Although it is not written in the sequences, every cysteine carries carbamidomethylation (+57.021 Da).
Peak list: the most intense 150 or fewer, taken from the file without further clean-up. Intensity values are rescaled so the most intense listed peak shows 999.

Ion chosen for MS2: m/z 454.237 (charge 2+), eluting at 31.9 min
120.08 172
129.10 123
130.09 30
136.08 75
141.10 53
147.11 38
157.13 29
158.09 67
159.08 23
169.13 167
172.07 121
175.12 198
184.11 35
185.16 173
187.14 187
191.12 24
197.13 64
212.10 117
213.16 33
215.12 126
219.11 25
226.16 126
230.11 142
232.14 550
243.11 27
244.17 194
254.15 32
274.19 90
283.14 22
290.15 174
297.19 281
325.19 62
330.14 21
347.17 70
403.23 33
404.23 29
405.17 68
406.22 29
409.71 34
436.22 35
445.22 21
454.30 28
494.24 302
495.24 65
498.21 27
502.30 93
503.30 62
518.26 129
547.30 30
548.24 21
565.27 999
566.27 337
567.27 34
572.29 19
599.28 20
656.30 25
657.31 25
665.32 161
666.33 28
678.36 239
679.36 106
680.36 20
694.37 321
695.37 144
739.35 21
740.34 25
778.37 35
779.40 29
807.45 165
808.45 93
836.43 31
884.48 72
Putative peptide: AGTIAFDGR
Estimated confidence: secure
Close rivals: n/a
Formula: C39H62N12O13 | Calculated mass: 906.4559 Da | Intensity explained: 48% | Cleavages seen: 8 of 8 | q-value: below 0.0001
Peak labels:
120.08	F immonium
158.09	y1-NH3
159.08	GT internal
175.12	y1
191.12	AF-CO internal
212.10	b3-H2O
219.11	AF internal
230.11	b3
232.14	y2
283.14	y5²⁺
325.19	b4-H2O
330.14	y3-NH3
347.17	y3
409.71	y8-H2O²⁺
494.24	y4
495.24	y4 M+1
548.24	y5-NH3
565.27	y5
566.27	y5 M+1
678.36	y6
679.36	y6 M+1
680.36	y6 M+2
779.40	y7
836.43	y8

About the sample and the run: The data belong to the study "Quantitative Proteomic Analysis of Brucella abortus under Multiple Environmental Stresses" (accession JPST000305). The sample analysed here came from Brucella abortus. The sample was digested using trypsin. Instrument for these spectra: Q Exactive.